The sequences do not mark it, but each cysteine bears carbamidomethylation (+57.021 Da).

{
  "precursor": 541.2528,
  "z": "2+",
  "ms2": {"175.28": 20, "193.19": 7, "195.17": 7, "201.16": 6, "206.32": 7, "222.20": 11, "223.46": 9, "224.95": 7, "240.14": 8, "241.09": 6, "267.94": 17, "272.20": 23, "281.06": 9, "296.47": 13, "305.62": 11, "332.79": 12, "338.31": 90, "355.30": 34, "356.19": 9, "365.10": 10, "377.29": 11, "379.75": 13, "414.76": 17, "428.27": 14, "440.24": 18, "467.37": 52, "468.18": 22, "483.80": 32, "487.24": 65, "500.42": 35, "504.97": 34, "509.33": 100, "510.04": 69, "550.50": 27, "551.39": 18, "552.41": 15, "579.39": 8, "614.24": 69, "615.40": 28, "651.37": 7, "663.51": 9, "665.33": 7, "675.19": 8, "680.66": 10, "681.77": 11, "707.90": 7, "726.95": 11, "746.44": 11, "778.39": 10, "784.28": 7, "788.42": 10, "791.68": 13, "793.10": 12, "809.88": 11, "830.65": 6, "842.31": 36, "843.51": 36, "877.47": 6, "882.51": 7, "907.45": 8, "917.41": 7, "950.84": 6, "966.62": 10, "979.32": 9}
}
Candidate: (pyro)-QKDIM(ox)EYR
ID confidence: 0.99
Alternatives: n/a
Modified residues: cyclisation to pyroglutamate on the N-terminus and oxidation on M5; Calculated monoisotopic mass: 1080.4910 Da; Error: +0.0 ppm; Taxon: Bacillus subtilis
Assigned peaks: 175.28 (y1), 338.31 (y2), 467.37 (y3), 614.24 (y4), 842.31 (y6), 240.14 (b2), 355.30 (b3), 907.45 (b7), 222.20 (b2-H2O), 356.19 (b3 13C), 468.18 (y3 13C)

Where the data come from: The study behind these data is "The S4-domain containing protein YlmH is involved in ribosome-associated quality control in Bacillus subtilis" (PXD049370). The sample was prepared from Bacillus subtilis subsp. subtilis str. 168. Sample details: strain: 168; material: cells; medium: LB; extract: anti-FLAG affinity pull-down, in-gel tryptic digest. enzyme=trypsin. The measurements were made on Q Exactive Plus. The fragment scans are low resolution (about ±0.5 m/z).